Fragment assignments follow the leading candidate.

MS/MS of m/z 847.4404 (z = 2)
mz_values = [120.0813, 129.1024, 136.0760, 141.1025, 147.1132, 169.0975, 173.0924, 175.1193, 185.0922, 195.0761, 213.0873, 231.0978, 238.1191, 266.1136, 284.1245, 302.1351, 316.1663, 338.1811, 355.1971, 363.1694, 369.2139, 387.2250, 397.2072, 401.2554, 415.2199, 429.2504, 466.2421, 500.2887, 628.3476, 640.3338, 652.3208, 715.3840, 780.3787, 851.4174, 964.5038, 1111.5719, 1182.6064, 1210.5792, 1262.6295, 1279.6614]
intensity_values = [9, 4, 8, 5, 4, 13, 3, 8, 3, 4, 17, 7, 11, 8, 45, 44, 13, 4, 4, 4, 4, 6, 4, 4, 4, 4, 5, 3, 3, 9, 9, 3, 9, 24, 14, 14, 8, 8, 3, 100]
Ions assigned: 1279.6614 y10, 284.1245 b3-H2O, 302.1351 b3, 851.4174 y6, 213.0873 b2-H2O, 1111.5719 y8, 964.5038 y7, 316.1663 internal-PAF, 169.0975 internal-PA, 780.3787 y5, 640.3338 y10²⁺, 652.3208 y4, 120.0813 imm(F), 175.1193 y1, 136.0760 imm(Y), 1182.6064 y9, 231.0978 b2, 387.2250 a4, 141.1025 internal-PA-CO, 466.2421 y3, 429.2504 internal-LPAF, 415.2199 b4, 397.2072 b4-H2O, 338.1811 y2, 173.0924 internal-TA, 628.3476 internal-PAFIAQ, 1262.6295 y10-NH3, 500.2887 internal-PAFIA
Candidate: ETALPAFIAQWQYR, high, 99%
PTMs: none
Formula: C80H116N20O21
Calculated mass: 1692.8624 Da
Precursor mass error: +2.3 ppm
Matched intensity: 87%
Bonds covered: 12 of 13
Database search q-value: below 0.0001
Source protein: Alpha-2-macroglobulin (GPY51_03110, A0A6L9JFV4)
Neutral mass: 1692.866 Da
Order not fixed by the main ion series: E1-T2

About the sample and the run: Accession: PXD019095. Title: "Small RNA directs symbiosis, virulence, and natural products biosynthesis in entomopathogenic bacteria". This sample is of Photorhabdus laumondii origin. The digest was prepared with trypsin. Tandem mass spectra were obtained on Q Exactive.